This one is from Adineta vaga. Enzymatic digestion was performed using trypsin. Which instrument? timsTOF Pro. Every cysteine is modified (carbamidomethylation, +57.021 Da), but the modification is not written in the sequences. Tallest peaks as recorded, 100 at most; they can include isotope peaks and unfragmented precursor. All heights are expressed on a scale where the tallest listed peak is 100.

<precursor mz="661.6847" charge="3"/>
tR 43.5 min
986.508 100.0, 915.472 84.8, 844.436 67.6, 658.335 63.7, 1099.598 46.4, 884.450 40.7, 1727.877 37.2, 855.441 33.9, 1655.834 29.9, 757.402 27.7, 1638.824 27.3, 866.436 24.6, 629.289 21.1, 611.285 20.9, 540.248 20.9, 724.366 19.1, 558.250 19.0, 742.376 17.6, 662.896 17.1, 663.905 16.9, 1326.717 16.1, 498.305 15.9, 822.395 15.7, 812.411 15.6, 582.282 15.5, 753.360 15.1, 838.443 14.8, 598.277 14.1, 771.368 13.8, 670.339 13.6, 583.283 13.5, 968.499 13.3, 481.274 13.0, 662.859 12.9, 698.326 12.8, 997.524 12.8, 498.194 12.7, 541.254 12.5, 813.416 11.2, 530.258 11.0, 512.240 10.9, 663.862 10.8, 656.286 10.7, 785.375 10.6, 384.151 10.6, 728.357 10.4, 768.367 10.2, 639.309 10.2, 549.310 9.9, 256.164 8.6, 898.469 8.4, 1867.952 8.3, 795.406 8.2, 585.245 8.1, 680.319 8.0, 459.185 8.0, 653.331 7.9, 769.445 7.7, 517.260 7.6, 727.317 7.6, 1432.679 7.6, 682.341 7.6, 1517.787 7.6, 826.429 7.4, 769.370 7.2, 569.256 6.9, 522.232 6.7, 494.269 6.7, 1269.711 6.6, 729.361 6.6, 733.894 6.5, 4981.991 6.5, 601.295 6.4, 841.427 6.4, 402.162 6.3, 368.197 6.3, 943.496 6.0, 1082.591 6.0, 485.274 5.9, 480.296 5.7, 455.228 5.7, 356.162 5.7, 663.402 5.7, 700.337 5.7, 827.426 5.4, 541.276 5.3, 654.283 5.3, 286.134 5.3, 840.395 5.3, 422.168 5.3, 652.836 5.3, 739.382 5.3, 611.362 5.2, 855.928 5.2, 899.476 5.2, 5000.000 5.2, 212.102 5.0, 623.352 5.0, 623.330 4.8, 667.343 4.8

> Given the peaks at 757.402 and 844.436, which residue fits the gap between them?
A difference of 87.034 is observed; it matches serine (S), residue mass 87.032.

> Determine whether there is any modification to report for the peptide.
No modifications to list.

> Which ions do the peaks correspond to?
986.508 [y9]; 915.472 [y8]; 844.436 [y7]; 658.335 [y5]; 1099.598 [y10]; 884.450 [b11]; 1727.877 [y18]; 855.441 [y18-H2O^2]; 757.402 [y6]; 1638.824 [y17-H2O]; 866.436 [b11-H2O]; 1326.717 [y13]; 498.305 [y4]; 753.360 [b10-H2O]; 771.368 [b10]; 968.499 [y9-H2O]; 481.274 [y4-NH3]; 997.524 [b12]; 639.309 [b8-H2O]; 256.164 [b3]; 826.429 [y7-H2O]; 1269.711 [y12]; 733.894 [y15-H2O^2]; 480.296 [y4-H2O]; 827.426 [y7-H2O isotope]; 739.382 [y6-H2O]; 855.928 [y18-NH3^2]

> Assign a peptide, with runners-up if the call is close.
VGVAGDSAGGLIAASVCHTIK (99%)

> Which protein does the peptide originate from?
Alpha/beta hydrolase fold-3 domain-containing protein (XAT740_LOCUS47910, A0A816AXN1, Adineta ricciae), residues 398 to 418 (other genes whose proteins hold it: 11).